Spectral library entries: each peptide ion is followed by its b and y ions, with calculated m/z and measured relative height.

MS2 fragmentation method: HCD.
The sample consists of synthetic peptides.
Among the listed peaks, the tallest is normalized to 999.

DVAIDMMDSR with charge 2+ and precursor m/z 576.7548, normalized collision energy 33
175.119 377 [y1]
215.103 827 [b2]
262.151 519 [y2]
286.140 494 [b3]
377.178 28 [y3]
508.218 143 [y4]
639.259 376 [y5]
754.286 999 [y6]
867.370 450 [y7]
938.407 659 [y8]

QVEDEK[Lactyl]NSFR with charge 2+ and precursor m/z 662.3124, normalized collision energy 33
175.119 790 [y1]
228.134 275 [b2]
322.187 311 [y2]
357.177 145 [b3]
409.219 509 [y3]
523.262 999 [y4]
723.378 595 [y5]
852.421 301 [y6]
967.448 775 [y7]

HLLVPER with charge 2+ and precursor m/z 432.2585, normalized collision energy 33
175.119 364 [y1]
251.150 470 [b2]
364.234 67 [b3]
401.214 255 [y3]
463.303 52 [b4]
500.283 186 [y4]
613.367 999 [y5]
726.451 598 [y6]

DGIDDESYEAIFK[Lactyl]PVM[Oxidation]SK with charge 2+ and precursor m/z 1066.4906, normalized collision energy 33
147.113 30 [y1]
234.145 39 [y2]
286.140 75 [b3]
381.180 191 [y3]
401.167 63 [b4]
480.249 28 [y4]
516.194 38 [b5]
577.301 999 [y5]
645.236 37 [b6]
732.268 46 [b7]
744.376 13 [y12^2]
777.417 214 [y6]
895.332 17 [b8]
924.486 234 [y7]
1024.374 33 [b9]
1037.570 109 [y8]
1095.411 54 [b10]
1108.607 109 [y9]
1237.650 71 [y10]
1400.713 36 [y11]
1487.745 61 [y12]
1616.788 81 [y13]

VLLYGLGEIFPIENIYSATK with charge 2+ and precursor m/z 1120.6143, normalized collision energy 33
147.113 41 [y1]
213.160 711 [b2]
248.160 85 [y2]
319.198 75 [y3]
326.244 283 [b3]
406.230 184 [y4]
546.329 133 [b5]
568.303 64 [y10^2]
569.293 297 [y5]
659.413 55 [b6]
682.377 71 [y6]
716.434 32 [b7]
796.420 214 [y7]
845.477 105 [b8]
925.463 183 [y8]
1038.547 30 [y9]
1135.599 999 [y10]
1282.668 626 [y11]
1395.752 188 [y12]
1524.794 91 [y13]
1581.816 286 [y14]
1694.900 41 [y15]
1751.921 72 [y16]

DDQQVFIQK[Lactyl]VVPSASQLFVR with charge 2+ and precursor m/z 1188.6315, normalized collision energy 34
175.119 222 [y1]
359.120 111 [b3]
487.178 189 [b4]
586.247 207 [b5]
662.398 36 [y5]
733.315 98 [b6]
749.430 58 [y6]
846.399 38 [b7]
1004.552 999 [y9]
1103.621 405 [y10]
1174.574 40 [b9]
1202.689 219 [y11]
1402.805 180 [y12]
1530.864 242 [y13]
1643.948 103 [y14]
1791.016 158 [y15]

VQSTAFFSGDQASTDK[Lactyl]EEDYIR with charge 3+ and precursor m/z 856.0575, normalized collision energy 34
175.119 999 [y1]
228.134 590 [b2]
288.203 402 [y2]
315.166 207 [b3]
451.266 484 [y3]
487.251 111 [b5]
566.293 311 [y4]
695.336 680 [y5]
824.378 751 [y6]
1024.495 731 [y7]
1139.521 609 [y8]
1240.569 508 [y9]
1327.601 873 [y10]
1398.638 284 [y11]

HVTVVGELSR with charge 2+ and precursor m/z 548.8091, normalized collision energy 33
175.119 74 [y1]
237.135 433 [b2]
262.151 12 [y2]
338.182 49 [b3]
375.235 33 [y3]
437.251 21 [b4]
536.319 9 [b5]
561.299 93 [y5]
660.367 109 [y6]
722.383 10 [b7]
759.436 124 [y7]
860.484 999 [y8]
959.552 260 [y9]

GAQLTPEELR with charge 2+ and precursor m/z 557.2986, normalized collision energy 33
129.066 165 [b2]
175.119 219 [y1]
257.124 391 [b3]
288.203 169 [y2]
322.174 106 [y5^2]
370.208 62 [b4]
372.698 24 [y6^2]
417.246 58 [y3]
471.256 54 [b5]
546.288 39 [y4]
643.341 999 [y5]
744.389 583 [y6]
857.473 405 [y7]
985.531 33 [y8]

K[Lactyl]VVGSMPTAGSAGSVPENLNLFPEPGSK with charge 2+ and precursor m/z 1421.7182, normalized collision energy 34
147.113 33 [y1]
234.145 65 [y2]
291.166 40 [y3]
300.192 290 [b2]
388.219 999 [y4]
399.260 120 [b3]
456.282 37 [b4]
517.262 23 [y5]
543.314 64 [b5]
614.314 630 [y6]
674.354 38 [b6]
761.383 286 [y7]
874.467 74 [y8]
988.510 77 [y9]
1101.594 37 [y10]
1441.732 216 [y13]
1899.945 33 [y19]

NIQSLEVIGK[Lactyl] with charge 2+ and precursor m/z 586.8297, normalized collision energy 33
219.134 184 [y1]
228.134 388 [b2]
356.193 62 [b3]
389.239 329 [y3]
473.266 70 [y8^2]
488.308 393 [y4]
529.808 46 [y9^2]
617.350 63 [y5]
685.352 73 [b6]
817.467 999 [y7]
945.525 753 [y8]
1058.609 126 [y9]

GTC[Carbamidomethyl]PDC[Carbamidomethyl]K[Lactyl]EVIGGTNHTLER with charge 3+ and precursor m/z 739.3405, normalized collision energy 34
159.076 87 [b2]
175.119 350 [y1]
304.162 62 [y2]
417.246 49 [y3]
492.746 130 [y9^2]
518.293 130 [y4]
549.289 149 [y10^2]
598.823 50 [y11^2]
655.352 93 [y5]
763.402 67 [y13^2]
769.395 64 [y6]
927.464 173 [y8]
984.486 999 [y9]
1097.570 625 [y10]
1196.638 265 [y11]
1325.681 182 [y12]
1525.797 43 [y13]

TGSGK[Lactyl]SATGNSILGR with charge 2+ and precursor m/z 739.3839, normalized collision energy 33
159.076 70 [b2]
175.119 82 [y1]
232.140 170 [y2]
246.108 36 [b3]
303.130 33 [b4]
345.224 147 [y3]
458.309 47 [y4]
467.217 51 [b10^2]
503.246 59 [b5]
545.341 56 [y5]
588.323 15 [y11^2]
590.278 19 [b6]
659.383 58 [y6]
661.315 34 [b7]
716.405 350 [y7]
762.363 13 [b8]
817.453 437 [y8]
888.490 394 [y9]
975.522 999 [y10]
1175.638 102 [y11]
1232.659 101 [y12]
1319.691 34 [y13]